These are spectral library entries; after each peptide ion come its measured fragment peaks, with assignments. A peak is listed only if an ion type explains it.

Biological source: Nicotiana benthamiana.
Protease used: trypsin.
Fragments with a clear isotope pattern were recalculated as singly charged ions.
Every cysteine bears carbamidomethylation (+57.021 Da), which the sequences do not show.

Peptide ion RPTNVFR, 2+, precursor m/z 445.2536
889.500, 999 = precursor
733.399, 218 = y6
715.389, 78 = b6
687.394, 55 = a6
636.346, 25 = y5
568.320, 69 = b5
551.292, 14 = b5-NH3
540.325, 28 = a5
535.299, 11 = y4
469.252, 40 = b4
436.249, 30 = precursor-H2O 2+
305.161, 32 = y2-NH3
254.161, 11 = b2
175.119, 192 = y1
158.092, 45 = y1-NH3
157.108, 77 = y1-H2O
120.081, 76 = F immonium
112.087, 54 = R-NH3 immonium
ID confidence: high